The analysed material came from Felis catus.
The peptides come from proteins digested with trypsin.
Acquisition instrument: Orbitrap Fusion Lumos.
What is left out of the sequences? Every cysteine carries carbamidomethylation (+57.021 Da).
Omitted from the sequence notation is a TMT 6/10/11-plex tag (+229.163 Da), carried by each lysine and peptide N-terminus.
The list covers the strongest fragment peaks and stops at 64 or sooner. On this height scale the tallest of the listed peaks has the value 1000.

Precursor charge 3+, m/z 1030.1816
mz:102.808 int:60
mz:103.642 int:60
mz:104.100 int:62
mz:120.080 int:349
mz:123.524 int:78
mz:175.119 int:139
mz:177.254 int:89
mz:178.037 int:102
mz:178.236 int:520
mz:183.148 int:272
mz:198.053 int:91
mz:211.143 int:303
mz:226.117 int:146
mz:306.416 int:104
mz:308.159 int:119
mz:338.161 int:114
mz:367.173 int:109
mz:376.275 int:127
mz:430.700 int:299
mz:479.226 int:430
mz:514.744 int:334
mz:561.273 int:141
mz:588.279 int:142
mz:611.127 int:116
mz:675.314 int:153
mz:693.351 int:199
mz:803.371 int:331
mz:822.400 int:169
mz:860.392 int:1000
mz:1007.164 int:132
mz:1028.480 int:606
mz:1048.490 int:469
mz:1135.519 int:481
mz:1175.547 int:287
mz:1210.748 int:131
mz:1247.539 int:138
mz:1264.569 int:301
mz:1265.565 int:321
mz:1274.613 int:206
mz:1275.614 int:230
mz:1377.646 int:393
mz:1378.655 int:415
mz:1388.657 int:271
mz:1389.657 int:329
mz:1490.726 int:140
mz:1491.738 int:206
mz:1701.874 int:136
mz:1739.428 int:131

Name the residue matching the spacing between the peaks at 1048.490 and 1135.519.
Subtraction gives 87.029, which matches the residue mass of serine (S) (87.032).

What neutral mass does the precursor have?
Neutral mass: 3087.523 Da; formula: (m/z − 1.00728) × 3.

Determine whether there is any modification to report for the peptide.
Nope.

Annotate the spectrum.
* 175.119 = y_1 +R
* 693.351 = y_5
* 822.400 = y_6 +E
* 1048.490 = y_8 +PE
* 1135.519 = y_9 +S
* 1264.569 = y_10 +E
* 1377.646 = y_11 +L
* 1490.726 = y_12 +I
* 561.273 = b_3 +DSE
* 675.314 = b_4 +N
* 803.371 = b_5 +Q
* 860.392 = b_6 +G
* 1028.480 = b_8 +PA
* 1175.547 = b_9 +F
* 1274.613 = b_10 +V
* 1388.657 = b_11 +N
* 1247.539 = y_10-NH3
* 183.148 = internal PL-CO
* 211.143 = internal PL
* 226.117 = internal GPA
* 120.080 = imm F
* 1265.565 = y_10 isotope
* 1275.614 = b_10 isotope
* 1378.655 = y_11 isotope
* 1389.657 = b_11 isotope
* 1491.738 = y_12 isotope

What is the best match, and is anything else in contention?
DSENQGPAFVNPLILESPEEEELFR (prob. 99%)

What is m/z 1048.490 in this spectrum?
The ion y_8 accounts for m/z 1048.490: the last 8 residues (PEEEELFR), charge 1+.

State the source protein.
HotDog ACOT-type domain-containing protein (ACOT9, A0ABI7VY20), residues 217 to 241.

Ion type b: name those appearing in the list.
b3, b4, b5, b6, b8, b9, b10 and b11.

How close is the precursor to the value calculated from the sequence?
With a calculated m/z of 1030.1819, the error comes to -0.3 ppm.